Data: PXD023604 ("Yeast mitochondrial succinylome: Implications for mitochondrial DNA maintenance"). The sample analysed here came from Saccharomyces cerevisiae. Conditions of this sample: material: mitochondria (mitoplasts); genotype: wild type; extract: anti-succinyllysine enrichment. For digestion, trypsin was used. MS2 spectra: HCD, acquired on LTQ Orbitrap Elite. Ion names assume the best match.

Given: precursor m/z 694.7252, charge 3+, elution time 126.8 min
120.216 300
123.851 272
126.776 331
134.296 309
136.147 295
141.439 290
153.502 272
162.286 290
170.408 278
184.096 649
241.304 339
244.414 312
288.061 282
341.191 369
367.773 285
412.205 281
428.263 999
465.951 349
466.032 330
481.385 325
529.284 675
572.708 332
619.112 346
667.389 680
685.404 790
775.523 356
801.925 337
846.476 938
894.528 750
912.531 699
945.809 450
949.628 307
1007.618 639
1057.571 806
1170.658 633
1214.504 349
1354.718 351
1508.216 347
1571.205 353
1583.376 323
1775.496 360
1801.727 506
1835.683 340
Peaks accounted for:
428.263	y_4
529.284	b_8^2
667.389	y_7-18
685.404	y_7
894.528	y_10-18
912.531	y_10
1057.571	b_8
1170.658	b_9
Sequence: LPLQDVYK(succ)IGGIGTVPVGR [toss-up]